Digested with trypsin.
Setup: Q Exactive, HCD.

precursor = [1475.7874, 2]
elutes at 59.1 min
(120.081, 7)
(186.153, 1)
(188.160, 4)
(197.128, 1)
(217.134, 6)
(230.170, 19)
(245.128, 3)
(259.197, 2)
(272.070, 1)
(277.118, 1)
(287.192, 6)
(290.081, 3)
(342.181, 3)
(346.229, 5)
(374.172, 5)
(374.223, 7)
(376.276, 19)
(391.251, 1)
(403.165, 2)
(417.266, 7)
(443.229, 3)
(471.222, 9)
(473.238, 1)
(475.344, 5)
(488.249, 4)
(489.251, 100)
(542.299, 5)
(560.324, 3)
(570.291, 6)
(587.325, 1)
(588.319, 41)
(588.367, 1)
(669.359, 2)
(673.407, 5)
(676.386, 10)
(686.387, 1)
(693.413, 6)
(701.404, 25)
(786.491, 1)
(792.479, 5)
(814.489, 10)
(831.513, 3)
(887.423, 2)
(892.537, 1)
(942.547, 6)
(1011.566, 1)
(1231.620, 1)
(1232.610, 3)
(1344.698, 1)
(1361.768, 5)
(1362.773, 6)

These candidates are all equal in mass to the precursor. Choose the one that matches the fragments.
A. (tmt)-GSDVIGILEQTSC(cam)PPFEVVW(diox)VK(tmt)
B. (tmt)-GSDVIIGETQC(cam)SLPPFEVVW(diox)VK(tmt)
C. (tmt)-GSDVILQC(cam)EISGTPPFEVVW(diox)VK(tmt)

C, sequence (tmt)-GSDVILQC(cam)EISGTPPFEVVW(diox)VK(tmt).

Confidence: fairly high, 90%
Assignments: 489.251: b3 | 588.319: b4 | 701.404: b5 | 376.276: y1 | 230.170: cleaved tag | 676.386: y3-NH3 | 814.489: b6 | 471.222: int PPFE | 374.223: b2 | 120.081: immonium F | 1362.773: y9+i | 942.547: b7 | 693.413: y3 | 570.291: int PPFEV | 217.134: int PF-CO | 287.192: b1 | 673.407: a5 | 346.229: a2 | 792.479: y4 | 1361.768: y9 | 475.344: y2 | 374.172: int PFE | 443.229: int TPPF | 245.128: int PF | 560.324: a4 | 342.181: int PPF | 290.081: int C(cam)E | 259.197: a1 | 669.359: int PPFEVV | 403.165: int C(cam)EI | 272.070: int C(cam)E-H2O | 1231.620: b9 | 277.118: int FE | 786.491: a6 | 1344.698: b10 | 473.238: int PFEV